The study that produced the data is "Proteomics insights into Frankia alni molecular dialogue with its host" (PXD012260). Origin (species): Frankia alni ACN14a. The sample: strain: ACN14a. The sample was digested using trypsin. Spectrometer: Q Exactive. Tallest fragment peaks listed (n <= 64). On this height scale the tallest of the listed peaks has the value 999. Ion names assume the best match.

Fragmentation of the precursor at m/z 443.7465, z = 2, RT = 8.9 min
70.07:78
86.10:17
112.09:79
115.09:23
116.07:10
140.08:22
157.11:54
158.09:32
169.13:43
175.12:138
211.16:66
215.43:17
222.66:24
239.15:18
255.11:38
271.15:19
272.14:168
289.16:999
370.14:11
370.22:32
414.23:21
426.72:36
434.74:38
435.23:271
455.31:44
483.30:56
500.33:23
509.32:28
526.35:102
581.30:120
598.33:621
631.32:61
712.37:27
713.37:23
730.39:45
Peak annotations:
  289.16 y2
  598.33 b6
  435.23 precursor-NH3(2+)
  272.14 y2-NH3
  175.12 y1
  581.30 b6-NH3
  112.09 R-NH3 immonium
  631.32 y6
  483.30 b5
  157.11 y1-H2O
  730.39 y7
  455.31 a5
  434.74 precursor-H2O(2+)
  158.09 y1-NH3
  370.22 b4
  712.37 b7
  271.15 y2-H2O
  239.15 b2-NH3
  86.10 L/I immonium
Possible peptides:
#1 RVGGIDNR (99%)
Matched intensity: 83%
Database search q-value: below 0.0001
Measured neutral mass: 885.478 Da
Stretches of unproven order: none